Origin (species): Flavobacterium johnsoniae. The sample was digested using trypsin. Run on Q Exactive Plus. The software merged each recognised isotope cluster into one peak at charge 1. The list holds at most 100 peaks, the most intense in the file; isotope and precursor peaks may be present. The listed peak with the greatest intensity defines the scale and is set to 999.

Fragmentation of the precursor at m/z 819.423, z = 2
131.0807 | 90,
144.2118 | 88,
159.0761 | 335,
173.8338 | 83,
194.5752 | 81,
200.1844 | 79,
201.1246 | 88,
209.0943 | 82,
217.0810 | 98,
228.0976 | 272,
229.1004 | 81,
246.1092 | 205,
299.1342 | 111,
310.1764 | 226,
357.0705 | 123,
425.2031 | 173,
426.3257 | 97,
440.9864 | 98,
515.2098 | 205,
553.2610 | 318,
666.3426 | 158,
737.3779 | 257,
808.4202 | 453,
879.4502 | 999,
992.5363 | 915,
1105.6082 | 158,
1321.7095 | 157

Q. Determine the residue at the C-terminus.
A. Lysine, K.

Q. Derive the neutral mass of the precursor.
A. 1636.831 Da, obtained as 2 × (m/z − 1.00728).

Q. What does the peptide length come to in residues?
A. It has 16 residues.

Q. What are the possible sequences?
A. SASASEILAAAIQDYK
Estimated probability: 0.99

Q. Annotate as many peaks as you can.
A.
- 310.1764: y2
- 425.2031: y3
- 553.2610: y4
- 666.3426: y5
- 737.3779: y6
- 808.4202: y7
- 879.4502: y8
- 992.5363: y9
- 1105.6082: y10
- 1321.7095: y12
- 159.0761: b2
- 246.1092: b3
- 228.0976: b3-H2O
- 299.1342: b4-H2O
- 515.2098: b6-H2O
- 131.0807: a2
- 217.0810: internal SE
- 229.1004: b3-H2O isotope

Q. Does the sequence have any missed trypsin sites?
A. There are none.

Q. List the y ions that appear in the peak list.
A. y2, y3, y4, y5, y6, y7, y8, y9, y10 and y12.

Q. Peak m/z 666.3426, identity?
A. The peak at m/z 666.3426 is y5: the last 5 residues (IQDYK), charge 1+.

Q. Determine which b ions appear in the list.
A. b2 and b3.